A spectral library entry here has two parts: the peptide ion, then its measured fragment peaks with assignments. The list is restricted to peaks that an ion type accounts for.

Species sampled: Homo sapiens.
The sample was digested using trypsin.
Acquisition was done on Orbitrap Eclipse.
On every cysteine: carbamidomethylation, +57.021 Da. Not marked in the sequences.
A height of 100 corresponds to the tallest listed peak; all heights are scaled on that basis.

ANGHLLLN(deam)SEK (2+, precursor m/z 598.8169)
86.096[28%] <L/I immonium>
110.071[30%] <H immonium>
129.102[64%] <y1-H2O>
130.086[21%] <y1-NH3>
147.112[73%] <y1>
258.145[25%] <y2-H2O>
276.153[25%] <y2>
308.170[15%] <internal GHL>
352.173[35%] <a4>
363.141[17%] <b4-NH3>
363.187[85%] <y3>
380.166[48%] <b4>
465.258[21%] <a5>
477.766[53%] <y8++>
478.215[94%] <y4>
493.251[45%] <b5>
506.278[51%] <y9++>
563.301[32%] <y10++>
589.810[47%] <precursor-H2O++>
590.306[76%] <precursor-NH3++>
591.298[55%] <y5>
606.337[48%] <b6>
704.383[91%] <y6>
719.424[24%] <b7>
817.465[100%] <y7>
834.450[26%] <b8>
921.474[15%] <b9>
1011.542[31%] <y9>
P(correct): 0.99

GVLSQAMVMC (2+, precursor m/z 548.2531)
86.096[22%] <L/I immonium>
129.101[14%] <a2>
133.043[11%] <C(cam) immonium>
179.048[100%] <y1>
270.181[8%] <b3>
302.151[8%] <internal AMV>
310.089[52%] <y2>
409.158[11%] <y3>
556.315[6%] <b6>
687.357[7%] <b7>
P(correct): 0.99

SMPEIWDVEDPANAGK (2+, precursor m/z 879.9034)
147.111[24%] <y1>
191.085[13%] <a2>
340.187[44%] <internal PEI>
389.217[12%] <y4>
445.175[18%] <b4>
557.305[100%] <y6>
641.293[27%] <internal PEIWD>
672.330[25%] <y7>
722.337[35%] <y13++>
770.861[25%] <y14++>
801.365[33%] <y8>
900.437[20%] <y9>
1015.473[46%] <y10>
1201.553[92%] <y11>
1314.645[31%] <y12>
1540.743[27%] <y14>
P(correct): 0.99

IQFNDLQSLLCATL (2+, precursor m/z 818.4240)
132.101[13%] <y1>
133.042[33%] <C(cam) immonium>
173.092[35%] <internal AT>
173.129[13%] <internal SL-CO>
183.113[14%] <internal SL-H2O>
201.123[19%] <internal SL>
204.080[19%] <internal CA-CO>
215.138[23%] <y2-H2O>
225.122[13%] <b2-NH3>
229.118[20%] <internal DL>
232.075[59%] <internal CA>
233.149[100%] <y2>
242.149[97%] <b2>
274.121[17%] <internal LC>
286.176[25%] <y3-H2O>
304.185[11%] <y3>
315.114[23%] <internal CAT-H2O>
333.123[59%] <internal CAT>
345.157[26%] <internal LCA>
389.217[17%] <b3>
446.207[57%] <y4-H2O>
464.220[36%] <y4>
474.237[15%] <internal SLLC>
505.206[12%] <internal QFND>
559.286[18%] <y5-H2O>
577.303[14%] <y5>
601.264[19%] <b5-NH3>
618.289[56%] <b5>
714.347[17%] <b6-NH3>
731.376[24%] <b6>
842.412[16%] <b7-NH3>
859.433[29%] <b7>
887.471[18%] <y8-H2O>
928.457[49%] <b8-H2O>
946.464[37%] <b8>
1041.548[24%] <b9-H2O>
1042.540[34%] <b9-NH3>
1059.546[36%] <b9>
1060.555[39%] <b9 iso1>
1154.623[13%] <b10-H2O>
1172.626[27%] <b10>
P(correct): 0.99